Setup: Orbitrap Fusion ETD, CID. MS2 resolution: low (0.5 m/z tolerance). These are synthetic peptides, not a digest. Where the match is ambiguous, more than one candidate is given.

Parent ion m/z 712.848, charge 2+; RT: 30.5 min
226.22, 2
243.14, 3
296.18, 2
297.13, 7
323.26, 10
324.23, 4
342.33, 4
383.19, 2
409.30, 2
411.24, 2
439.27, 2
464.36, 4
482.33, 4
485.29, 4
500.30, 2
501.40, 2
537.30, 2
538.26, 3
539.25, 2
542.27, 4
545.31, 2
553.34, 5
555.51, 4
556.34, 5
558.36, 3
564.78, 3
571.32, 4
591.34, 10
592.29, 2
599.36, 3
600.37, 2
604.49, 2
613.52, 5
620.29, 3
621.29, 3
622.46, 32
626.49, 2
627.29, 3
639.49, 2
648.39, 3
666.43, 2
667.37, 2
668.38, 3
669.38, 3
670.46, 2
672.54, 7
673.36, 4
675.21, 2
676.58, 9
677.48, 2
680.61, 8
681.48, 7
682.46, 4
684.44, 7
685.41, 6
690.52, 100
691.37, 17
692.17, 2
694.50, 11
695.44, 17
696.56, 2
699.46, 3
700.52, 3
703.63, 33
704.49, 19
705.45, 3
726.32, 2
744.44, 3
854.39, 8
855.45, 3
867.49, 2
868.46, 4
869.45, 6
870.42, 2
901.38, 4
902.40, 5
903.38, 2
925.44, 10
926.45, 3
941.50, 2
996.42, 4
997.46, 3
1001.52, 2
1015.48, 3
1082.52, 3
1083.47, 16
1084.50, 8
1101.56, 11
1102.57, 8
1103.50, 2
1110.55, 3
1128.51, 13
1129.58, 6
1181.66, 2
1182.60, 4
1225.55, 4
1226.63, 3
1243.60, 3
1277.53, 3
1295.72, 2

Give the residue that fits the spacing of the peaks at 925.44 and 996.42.
Subtraction gives 70.98, which matches the residue mass of alanine (A) (71.04).

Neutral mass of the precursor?
1423.681 Da, the result of (m/z minus 1.00728) times 2.

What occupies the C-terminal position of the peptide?
Tyrosine (Y).

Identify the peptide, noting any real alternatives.
ELVSAAKSDNLDY - almost certain

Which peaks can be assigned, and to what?
| m/z | ion |
|---|---|
| 243.14 | b2 |
| 297.13 | y2 |
| 342.33 | b3 |
| 411.24 | b4-18 |
| 482.33 | b5-18 |
| 500.30 | b5 |
| 553.34 | b6-18 |
| 571.32 | b6 |
| 621.29 | y5-18 |
| 622.46 | b12^2+ |
| 699.46 | b7 |
| 703.63 | precursor-18^2+ |
| 726.32 | y6 |
| 854.39 | y7 |
| 855.45 | y7 isotope |
| 901.38 | b9 |
| 925.44 | y8 |
| 926.45 | y8 isotope |
| 996.42 | y9 |
| 1015.48 | b10 |
| 1083.47 | y10 |
| 1084.50 | y10 isotope |
| 1110.55 | b11-18 |
| 1128.51 | b11 |
| 1129.58 | b11 isotope |
| 1182.60 | y11 |
| 1225.55 | b12-18 |
| 1243.60 | b12 |